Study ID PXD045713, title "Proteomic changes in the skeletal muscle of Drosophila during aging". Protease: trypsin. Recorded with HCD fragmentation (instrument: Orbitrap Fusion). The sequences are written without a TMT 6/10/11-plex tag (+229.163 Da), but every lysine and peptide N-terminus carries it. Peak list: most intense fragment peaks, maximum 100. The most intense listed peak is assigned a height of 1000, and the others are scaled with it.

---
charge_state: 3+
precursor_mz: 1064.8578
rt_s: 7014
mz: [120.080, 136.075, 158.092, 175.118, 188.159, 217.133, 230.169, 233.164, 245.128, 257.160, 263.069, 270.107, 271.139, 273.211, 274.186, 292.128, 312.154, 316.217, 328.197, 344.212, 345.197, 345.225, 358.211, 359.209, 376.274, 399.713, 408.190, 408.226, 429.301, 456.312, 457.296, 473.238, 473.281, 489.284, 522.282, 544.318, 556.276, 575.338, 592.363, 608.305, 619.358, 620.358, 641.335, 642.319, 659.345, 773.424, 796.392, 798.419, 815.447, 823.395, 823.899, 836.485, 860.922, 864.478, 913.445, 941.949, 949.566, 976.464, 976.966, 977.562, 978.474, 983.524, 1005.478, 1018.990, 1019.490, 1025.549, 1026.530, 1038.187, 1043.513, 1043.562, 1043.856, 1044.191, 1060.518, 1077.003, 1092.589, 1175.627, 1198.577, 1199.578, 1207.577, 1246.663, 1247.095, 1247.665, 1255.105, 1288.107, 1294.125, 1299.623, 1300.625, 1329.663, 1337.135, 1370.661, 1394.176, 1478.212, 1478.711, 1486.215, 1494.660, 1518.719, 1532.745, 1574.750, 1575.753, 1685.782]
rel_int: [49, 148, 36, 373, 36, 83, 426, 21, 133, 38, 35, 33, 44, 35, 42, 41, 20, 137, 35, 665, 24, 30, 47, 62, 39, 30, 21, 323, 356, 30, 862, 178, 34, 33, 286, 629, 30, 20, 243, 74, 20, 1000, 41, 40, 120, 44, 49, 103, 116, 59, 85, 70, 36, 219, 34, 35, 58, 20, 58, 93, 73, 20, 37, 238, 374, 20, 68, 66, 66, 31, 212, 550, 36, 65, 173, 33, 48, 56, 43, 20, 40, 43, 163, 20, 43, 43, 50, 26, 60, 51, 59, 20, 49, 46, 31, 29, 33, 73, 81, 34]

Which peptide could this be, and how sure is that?
NLYPFIDM(+15.99)AYQGFATGDIDRDAQAVR, confident, 99%

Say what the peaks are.
mz,ion
175.118,y1+
274.186,y2+
345.225,y3+
473.281,y4+
544.318,y5+
659.345,y6+
815.447,y7+
408.226,y7++
1043.562,y9+
522.282,y9++
608.305,y11++
796.392,y15++
941.949,y17++
344.212,b1+
457.296,b2+
620.358,b3+
864.478,b5+
977.562,b6+
1092.589,b7+
158.092,y1-NH3+
257.160,y2-NH3+
328.197,y3-NH3+
641.335,y6-H2O+
642.319,y6-NH3+
798.419,y7-NH3+
399.713,y7-NH3++
913.445,y8-NH3+
1025.549,y9-H2O+
1026.530,y9-NH3+
1198.577,y11-NH3+
1299.623,y12-NH3+
1370.661,y13-NH3+
1574.750,y15-NH3+
1175.627,b8-CH4SO+
1246.663,b9-CH4SO+
316.217,a1+
429.301,a2+
592.363,a3+
836.485,a5+
949.566,a6+
217.133,int PF-CO
245.128,int PF
263.069,int DM(+15.99)
271.139,int AQA
292.128,int YQ
358.211,int PFI
408.190,int YPF
473.238,int PFID
120.080,imm(F)
136.075,imm(Y)
230.169,cleaved tag
1199.578,y11-NH3+ isotope
1300.625,y12-NH3+ isotope
1575.753,y15-NH3+ isotope